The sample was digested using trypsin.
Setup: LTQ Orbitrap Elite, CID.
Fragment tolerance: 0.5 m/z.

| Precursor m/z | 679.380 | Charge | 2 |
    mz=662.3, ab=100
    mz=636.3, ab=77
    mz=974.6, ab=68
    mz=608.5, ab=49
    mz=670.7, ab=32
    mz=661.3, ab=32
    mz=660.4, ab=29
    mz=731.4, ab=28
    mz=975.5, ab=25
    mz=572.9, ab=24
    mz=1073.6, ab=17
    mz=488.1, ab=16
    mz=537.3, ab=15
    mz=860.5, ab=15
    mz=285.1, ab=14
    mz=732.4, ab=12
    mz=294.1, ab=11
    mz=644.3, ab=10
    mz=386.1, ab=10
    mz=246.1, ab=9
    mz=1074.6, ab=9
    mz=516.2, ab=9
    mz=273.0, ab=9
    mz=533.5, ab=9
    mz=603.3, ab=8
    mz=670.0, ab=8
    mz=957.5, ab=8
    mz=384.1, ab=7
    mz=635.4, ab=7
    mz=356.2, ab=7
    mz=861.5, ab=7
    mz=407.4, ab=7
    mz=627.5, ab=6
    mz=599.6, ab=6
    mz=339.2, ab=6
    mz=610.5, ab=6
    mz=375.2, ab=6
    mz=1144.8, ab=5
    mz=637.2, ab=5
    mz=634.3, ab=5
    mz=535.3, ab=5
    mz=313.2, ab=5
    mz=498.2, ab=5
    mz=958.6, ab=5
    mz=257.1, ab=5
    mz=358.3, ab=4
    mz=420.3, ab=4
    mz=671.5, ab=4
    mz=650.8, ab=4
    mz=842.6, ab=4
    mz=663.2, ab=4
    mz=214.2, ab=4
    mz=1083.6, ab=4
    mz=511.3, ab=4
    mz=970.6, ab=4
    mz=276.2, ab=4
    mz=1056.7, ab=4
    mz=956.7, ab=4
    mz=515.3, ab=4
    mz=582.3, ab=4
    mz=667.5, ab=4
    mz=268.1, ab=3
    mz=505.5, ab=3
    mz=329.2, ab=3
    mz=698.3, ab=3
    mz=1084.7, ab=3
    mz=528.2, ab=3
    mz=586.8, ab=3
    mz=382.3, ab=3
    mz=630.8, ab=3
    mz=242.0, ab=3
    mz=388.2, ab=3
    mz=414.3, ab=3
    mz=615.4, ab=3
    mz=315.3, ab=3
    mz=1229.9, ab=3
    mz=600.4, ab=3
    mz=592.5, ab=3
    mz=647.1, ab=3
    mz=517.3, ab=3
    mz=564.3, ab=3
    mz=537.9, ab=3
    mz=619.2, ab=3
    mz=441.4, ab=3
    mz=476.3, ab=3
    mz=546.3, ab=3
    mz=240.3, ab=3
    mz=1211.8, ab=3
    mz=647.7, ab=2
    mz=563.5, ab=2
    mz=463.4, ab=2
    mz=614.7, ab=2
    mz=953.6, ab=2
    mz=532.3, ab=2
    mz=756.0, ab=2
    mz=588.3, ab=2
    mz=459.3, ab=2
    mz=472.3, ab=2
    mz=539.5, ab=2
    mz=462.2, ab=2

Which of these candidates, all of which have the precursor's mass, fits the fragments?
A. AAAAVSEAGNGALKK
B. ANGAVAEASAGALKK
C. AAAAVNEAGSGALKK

Answer C: AAAAVNEAGSGALKK.

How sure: near certain, 99%
Fragment matches: 388.2 is y3 | 459.3 is y4 | 516.2 is y5 | 603.3 is y6 | 660.4 is y7 | 731.4 is y8 | 860.5 is y9 | 974.6 is y10 | 488.1 is y10^2 | 1073.6 is y11 | 537.3 is y11^2 | 572.9 is y12^2 | 608.5 is y13^2 | 644.3 is y14^2 | 214.2 is b3 | 285.1 is b4 | 384.1 is b5 | 498.2 is b6 | 698.3 is b8 | 1083.6 is b13 | 957.5 is y10-17 | 356.2 is a5 | 670.7 is precursor-18^2 | 517.3 is y5+i | 732.4 is y8+i | 861.5 is y9+i | 958.6 is y10-17+i | 975.5 is y10+i | 1074.6 is y11+i | 1084.7 is b13+i